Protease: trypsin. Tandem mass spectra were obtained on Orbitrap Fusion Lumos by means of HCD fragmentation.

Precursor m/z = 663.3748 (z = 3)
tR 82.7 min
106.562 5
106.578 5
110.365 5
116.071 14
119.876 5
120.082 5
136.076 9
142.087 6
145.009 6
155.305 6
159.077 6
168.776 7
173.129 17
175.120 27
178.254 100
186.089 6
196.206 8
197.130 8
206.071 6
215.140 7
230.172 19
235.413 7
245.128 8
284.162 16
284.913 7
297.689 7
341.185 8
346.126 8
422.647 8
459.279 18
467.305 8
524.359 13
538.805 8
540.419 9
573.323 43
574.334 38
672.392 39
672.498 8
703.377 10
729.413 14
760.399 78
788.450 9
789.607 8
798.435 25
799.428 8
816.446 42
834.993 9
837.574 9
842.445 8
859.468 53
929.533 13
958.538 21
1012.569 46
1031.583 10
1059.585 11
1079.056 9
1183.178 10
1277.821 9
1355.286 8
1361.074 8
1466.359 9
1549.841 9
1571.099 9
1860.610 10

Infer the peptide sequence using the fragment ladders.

Precursor neutral mass is 1987.103 Da (m/z 663.3748, charge state 3+).

The y series goes from the C-terminus, and its starting value is water plus a proton (19.018):
y1 175.120: +156.102 = R
y? 574.334: +399.214 = an unresolved gap
y? 703.377: +129.043 = E
y? 760.399: +57.022 = G
y? 859.468: +99.069 = V
y? 958.538: +99.070 = V
y? 1059.585: +101.047 = T
MH+ - last y ion: 928.52 = an unresolved gap

b series, read from the N-terminus, beginning at a proton (1.007):
b2 459.279: +458.272 = a gap that fits Q + T, after taking off the terminal +229.16 (order open)
b3 573.323: +114.044 = N
b4 672.392: +99.069 = V
b5 729.413: +57.021 = G
b6 816.446: +87.033 = S
b7 929.533: +113.087 = L/I

That gives (458.272 Da)NVGSLTVVGE(399.214 Da)R; these steps do not settle the rest. Read L as L or I.

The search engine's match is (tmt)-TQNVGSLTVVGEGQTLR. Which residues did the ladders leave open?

The gap of 458.272 is (tmt)-TQ, calculated 458.269.
The gap of 399.214 is GQTL, calculated 399.212.
Calculated mass 1987.090 Da; observed 1987.103 Da.

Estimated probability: 0.99
Ion assignments: 760.399 [y7]; 859.468 [y8]; 1012.569 [b8-H2O]; 573.323 [b3]; 816.446 [b6]; 672.392 [b4]; 574.334 [y5]; 175.120 [y1]; 798.435 [b6-H2O]; 958.538 [y9]; 230.172 [whole tag]; 459.279 [b2]; 729.413 [b5]; 929.533 [b7]; 1059.585 [y10]; 703.377 [y6]; 788.450 [a6]; 842.445 [y8-NH3]; 197.130 [internal LT-H2O]; 215.140 [internal LT]; 186.089 [internal GQ]